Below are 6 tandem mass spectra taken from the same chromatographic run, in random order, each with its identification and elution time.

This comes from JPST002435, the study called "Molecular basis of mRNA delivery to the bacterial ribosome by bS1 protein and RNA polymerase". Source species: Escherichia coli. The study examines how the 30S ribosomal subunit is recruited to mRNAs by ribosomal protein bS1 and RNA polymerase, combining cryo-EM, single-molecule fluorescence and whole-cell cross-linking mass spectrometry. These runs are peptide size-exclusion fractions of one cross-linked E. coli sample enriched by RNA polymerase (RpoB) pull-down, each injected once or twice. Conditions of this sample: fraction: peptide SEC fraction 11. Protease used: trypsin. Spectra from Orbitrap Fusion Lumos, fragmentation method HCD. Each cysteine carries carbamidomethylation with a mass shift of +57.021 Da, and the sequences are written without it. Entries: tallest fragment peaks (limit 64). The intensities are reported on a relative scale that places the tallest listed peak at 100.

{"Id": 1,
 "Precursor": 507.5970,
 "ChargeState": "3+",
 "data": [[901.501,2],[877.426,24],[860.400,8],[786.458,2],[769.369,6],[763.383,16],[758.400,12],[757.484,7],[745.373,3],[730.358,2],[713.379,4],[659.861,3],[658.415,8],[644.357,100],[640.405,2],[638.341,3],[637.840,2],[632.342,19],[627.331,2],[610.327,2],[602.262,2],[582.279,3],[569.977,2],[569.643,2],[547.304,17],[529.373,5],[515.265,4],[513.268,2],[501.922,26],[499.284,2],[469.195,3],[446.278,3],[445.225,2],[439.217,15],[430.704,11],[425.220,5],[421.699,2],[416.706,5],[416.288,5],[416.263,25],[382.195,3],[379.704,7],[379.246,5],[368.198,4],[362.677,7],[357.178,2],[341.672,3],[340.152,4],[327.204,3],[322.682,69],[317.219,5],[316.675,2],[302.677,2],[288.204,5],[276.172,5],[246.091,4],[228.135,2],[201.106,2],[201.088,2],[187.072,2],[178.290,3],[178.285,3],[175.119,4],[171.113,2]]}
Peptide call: FKGLGEMNPMQLR (confidence 99%)
Marked peaks: 171.113 is internal GL, 175.119 is y1+, 187.072 is internal GE, 228.135 is internal GLG, 246.091 is internal MN, 276.172 is b2+, 288.204 is y2+, 316.675 is b6++, 322.682 is y5++, 357.178 is internal GLGE, 379.704 is y6++, 382.195 is b7++, 416.263 is y3+, 430.704 is b8-NH3++, 439.217 is b8++, 445.225 is y7++, 446.278 is b4+, 501.922 is p-NH3+++, 547.304 is y4+, 627.331 is y5-NH3+, 632.342 is b6+, 644.357 is y5+, 745.373 is b7-H2O+, 758.400 is y6+, 763.383 is b7+, 860.400 is b8-NH3+, 877.426 is b8+
Eluted at 61.7 min

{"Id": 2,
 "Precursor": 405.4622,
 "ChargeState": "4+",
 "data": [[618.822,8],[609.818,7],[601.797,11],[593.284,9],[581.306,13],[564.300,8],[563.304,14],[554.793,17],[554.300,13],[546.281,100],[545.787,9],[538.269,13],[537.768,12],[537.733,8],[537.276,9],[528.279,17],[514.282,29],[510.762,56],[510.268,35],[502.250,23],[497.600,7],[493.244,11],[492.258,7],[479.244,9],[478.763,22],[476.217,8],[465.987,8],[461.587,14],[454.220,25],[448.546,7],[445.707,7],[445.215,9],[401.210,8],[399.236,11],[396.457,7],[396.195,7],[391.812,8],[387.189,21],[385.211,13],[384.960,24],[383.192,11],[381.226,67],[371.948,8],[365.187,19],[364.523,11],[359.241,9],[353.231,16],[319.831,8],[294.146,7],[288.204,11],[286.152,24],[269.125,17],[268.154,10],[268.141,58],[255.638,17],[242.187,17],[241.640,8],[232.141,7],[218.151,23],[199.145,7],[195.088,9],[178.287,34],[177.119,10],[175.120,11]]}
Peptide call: ERLEALREEQM[Oxidation]AK (confidence 99%)
Marked peaks: 218.151 is y2+, 255.638 is b4-H2O++, 268.141 is b2-H2O+, 269.125 is b2-NH3+, 286.152 is b2+, 364.523 is y9+++, 365.187 is y3+, 381.226 is b3-H2O+, 399.236 is b3+, 445.215 is y7-H2O++, 445.707 is y7-NH3++, 454.220 is y7++, 476.217 is y4-NH3+, 478.763 is y8-CH4SO++, 493.244 is y4+, 502.250 is y8-NH3++, 510.268 is b4-H2O+, 510.762 is y8++, 514.282 is y9-CH4SO++, 528.279 is b4+, 537.276 is y9-H2O++, 537.768 is y9-NH3++, 538.269 is y9-NH3++ iso1, 546.281 is y9++, 554.793 is b9-H2O++, 581.306 is b5-H2O+, 601.797 is y10-H2O++, 618.822 is b10-H2O++
Eluted at 27.3 min

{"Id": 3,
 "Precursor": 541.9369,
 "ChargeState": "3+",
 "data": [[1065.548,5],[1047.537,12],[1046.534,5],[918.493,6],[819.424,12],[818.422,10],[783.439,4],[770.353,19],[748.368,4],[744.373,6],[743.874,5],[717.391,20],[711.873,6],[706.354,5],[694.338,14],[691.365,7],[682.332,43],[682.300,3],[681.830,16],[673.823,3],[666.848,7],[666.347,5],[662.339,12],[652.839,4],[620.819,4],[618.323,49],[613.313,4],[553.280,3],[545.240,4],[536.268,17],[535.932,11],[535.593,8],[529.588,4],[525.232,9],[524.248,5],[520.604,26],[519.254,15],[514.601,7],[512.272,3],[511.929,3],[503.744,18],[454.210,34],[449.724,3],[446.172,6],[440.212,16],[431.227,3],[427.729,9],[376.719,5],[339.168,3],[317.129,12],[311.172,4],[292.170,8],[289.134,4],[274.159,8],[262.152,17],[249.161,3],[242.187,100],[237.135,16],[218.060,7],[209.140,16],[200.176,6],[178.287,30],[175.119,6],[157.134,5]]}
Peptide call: HVM[Oxidation]SIADHVVQESR (confidence 99%)
Marked peaks: 175.119 is y1+, 209.140 is a2+, 237.135 is b2+, 262.152 is y2+, 427.729 is y7++, 454.210 is b8++, 503.744 is b9++, 519.254 is y4+, 520.604 is p-CH4SO+++, 535.932 is p-H2O+++, 536.268 is p-H2O+++ iso1, 553.280 is b10++, 618.323 is y5+, 620.819 is y11++, 662.339 is y12-CH4SO++, 681.830 is b12++, 694.338 is y12++, 706.354 is b7-CH4SO+, 711.873 is y13-CH4SO++, 717.391 is y6+, 743.874 is y13++, 744.373 is y13++ iso1, 770.353 is b7+
Eluted at 31.7 min

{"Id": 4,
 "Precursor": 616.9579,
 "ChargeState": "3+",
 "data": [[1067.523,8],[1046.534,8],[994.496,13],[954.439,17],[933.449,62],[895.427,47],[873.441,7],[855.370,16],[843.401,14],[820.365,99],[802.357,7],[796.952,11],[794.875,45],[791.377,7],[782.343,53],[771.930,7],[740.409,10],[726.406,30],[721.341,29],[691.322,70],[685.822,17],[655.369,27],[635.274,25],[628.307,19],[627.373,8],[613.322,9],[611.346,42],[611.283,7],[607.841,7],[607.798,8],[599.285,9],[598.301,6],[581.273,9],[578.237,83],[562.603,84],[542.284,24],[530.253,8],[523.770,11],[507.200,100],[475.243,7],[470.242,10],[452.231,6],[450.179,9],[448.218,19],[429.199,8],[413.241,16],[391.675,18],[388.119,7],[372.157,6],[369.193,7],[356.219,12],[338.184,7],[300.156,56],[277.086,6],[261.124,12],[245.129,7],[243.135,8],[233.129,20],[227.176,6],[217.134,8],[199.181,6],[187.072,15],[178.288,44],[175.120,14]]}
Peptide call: YPFADGGFVLFCHYR (confidence 99%)
Marked peaks: 175.120 is y1+, 233.129 is a2+, 261.124 is b2+, 338.184 is y2+, 391.675 is y5++, 448.218 is y6++, 475.243 is y3+, 530.253 is y13+++, 562.603 is y14+++, 611.283 is p-NH3+++, 628.307 is y10++, 635.274 is y4+, 685.822 is y11++, 721.341 is y12++, 782.343 is y5+, 794.875 is y13++, 843.401 is y14++, 855.370 is b8+, 895.427 is y6+, 954.439 is b9+, 994.496 is y7+, 1067.523 is b10+
Eluted at 83.3 min

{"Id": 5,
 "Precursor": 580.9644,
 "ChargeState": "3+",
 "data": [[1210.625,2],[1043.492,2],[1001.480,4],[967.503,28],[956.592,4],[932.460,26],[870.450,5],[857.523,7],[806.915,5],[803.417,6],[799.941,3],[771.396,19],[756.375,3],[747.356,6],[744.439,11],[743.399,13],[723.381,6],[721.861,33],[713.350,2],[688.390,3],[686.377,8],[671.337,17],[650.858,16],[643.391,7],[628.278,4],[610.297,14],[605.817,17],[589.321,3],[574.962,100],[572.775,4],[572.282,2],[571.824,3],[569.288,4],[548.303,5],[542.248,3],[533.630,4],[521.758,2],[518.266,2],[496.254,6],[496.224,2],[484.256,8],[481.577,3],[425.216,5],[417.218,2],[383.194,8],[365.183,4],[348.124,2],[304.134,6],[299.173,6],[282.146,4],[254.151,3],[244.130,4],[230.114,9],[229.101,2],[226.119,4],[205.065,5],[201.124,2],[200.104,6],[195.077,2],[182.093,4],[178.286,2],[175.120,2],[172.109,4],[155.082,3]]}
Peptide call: QAVTMDKPFLNAYSR (confidence 99%)
Marked peaks: 172.109 is a2+, 175.120 is y1+, 182.093 is b2-H2O+, 200.104 is b2+, 201.124 is internal VT, 244.130 is internal DK, 282.146 is b3-NH3+, 299.173 is b3+, 348.124 is internal TMD, 383.194 is b4-NH3+, 425.216 is y3+, 481.577 is y12+++, 484.256 is y8++, 496.254 is y4+, 548.303 is y9++, 574.962 is p-H2O+++, 605.817 is y10++, 610.297 is y5+, 628.278 is b6-H2O+, 671.337 is y11++, 713.350 is y12-NH3++, 721.861 is y12++, 723.381 is y6+, 756.375 is b7-H2O+, 771.396 is y13++, 806.915 is y14++, 870.450 is y7+, 967.503 is y8+, 1001.480 is b9-NH3+, 1210.625 is y10+
Eluted at 54.8 min

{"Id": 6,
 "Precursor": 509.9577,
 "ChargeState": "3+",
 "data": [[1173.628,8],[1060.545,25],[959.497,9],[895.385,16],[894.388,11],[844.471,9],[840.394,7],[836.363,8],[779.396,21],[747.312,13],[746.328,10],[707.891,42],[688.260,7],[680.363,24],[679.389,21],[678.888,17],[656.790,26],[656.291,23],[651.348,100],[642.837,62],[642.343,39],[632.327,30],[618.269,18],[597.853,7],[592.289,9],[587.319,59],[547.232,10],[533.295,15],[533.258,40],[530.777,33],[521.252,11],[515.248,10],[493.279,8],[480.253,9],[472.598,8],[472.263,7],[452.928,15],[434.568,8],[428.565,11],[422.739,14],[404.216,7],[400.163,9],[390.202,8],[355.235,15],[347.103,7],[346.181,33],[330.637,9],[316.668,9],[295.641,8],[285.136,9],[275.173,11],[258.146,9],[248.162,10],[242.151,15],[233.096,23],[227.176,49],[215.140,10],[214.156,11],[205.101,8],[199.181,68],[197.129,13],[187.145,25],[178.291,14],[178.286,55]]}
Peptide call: ILQITDTHLFAQK (confidence 99%)
Marked peaks: 187.145 is internal IT-CO, 197.129 is internal IT-H2O, 199.181 is a2+, 214.156 is internal LQ-CO, 215.140 is internal IT, 227.176 is b2+, 242.151 is internal LQ, 258.146 is y2-NH3+, 275.173 is y2+, 355.235 is b3+, 422.739 is y7++, 434.568 is y11+++, 472.263 is y12+++, 472.598 is y12+++ iso1, 480.253 is y8++, 493.279 is y4+, 530.777 is y9++, 587.319 is y10++, 642.343 is y11-H2O++, 642.837 is y11-NH3++, 651.348 is y11++, 707.891 is y12++, 844.471 is y7+, 959.497 is y8+, 1060.545 is y9+, 1173.628 is y10+
Eluted at 63.9 min